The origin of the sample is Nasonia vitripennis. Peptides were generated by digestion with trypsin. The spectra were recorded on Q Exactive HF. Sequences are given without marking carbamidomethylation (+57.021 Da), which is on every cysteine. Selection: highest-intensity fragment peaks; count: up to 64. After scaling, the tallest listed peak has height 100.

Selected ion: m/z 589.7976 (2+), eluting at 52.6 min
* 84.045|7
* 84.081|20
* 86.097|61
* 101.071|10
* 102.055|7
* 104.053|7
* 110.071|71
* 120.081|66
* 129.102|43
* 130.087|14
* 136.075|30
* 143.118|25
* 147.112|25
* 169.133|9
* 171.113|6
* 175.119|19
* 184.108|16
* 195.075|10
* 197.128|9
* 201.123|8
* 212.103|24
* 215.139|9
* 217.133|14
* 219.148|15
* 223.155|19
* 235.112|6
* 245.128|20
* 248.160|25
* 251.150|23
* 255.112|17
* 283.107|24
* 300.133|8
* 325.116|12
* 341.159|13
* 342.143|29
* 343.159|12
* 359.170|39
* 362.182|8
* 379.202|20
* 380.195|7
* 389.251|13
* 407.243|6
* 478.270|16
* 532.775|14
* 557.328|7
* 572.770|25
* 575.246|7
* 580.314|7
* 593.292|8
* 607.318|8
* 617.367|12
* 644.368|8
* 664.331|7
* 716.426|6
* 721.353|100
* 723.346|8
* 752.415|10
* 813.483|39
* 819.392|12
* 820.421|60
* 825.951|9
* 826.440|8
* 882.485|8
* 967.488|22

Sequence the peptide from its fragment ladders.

For the precursor at m/z 589.7976 in charge state 2+, the neutral mass is 1177.581 Da.

y series | from C-terminus | start H2O + H+ (19.018):
y1 147.112: +128.094 = K
y2 248.160: +101.048 = T
y3 379.202: +131.042 = M
y4 478.270: +99.068 = V
y5 593.292: +115.022 = D
y6 664.331: +71.039 = A
y7 721.353: +57.022 = G
y8 820.421: +99.068 = V
y9 967.488: +147.067 = F
Beyond the last y ion, up to the whole peptide (MH+): 211.10 = possibly N + P (order not shown)

b series read N-terminus first; origin at a proton (1.007):
b2 212.103: +211.096 = possibly N + P (order not shown)
b3 359.170: +147.067 = F

Together the steps give <211.096>FVGADVMTK, with each open stretch written as its mass.

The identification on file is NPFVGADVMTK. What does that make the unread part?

The gap of 211.096 is NP, calculated 211.096.
Its calculated mass is 1177.580 Da, and the precursor gives 1177.581.

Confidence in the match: very strong, 99%
Ion assignments:
721.353,y7
120.081,Imm-F
820.421,y8
129.102,y1-H2O
359.170,b3
342.143,b3-NH3
147.112,y1
248.160,y2
212.103,b2
967.488,y9
84.081,Imm-K-NH3
245.128,internal PF
379.202,y3
478.270,y4
184.108,a2
217.133,internal PF-CO
130.087,y1-NH3
532.775,y10²⁺
341.159,b3-H2O
343.159,internal VGAD
195.075,b2-NH3
593.292,y5
664.331,y6
104.053,Imm-M
Further peaks fit a co-eluting peptide: HLEINPDHPVIDTLR [z=3] - y1 175.119, b2 251.150, b3 380.195, y3 389.251, b5 607.318, y6 716.426, y7 813.483, b7 819.392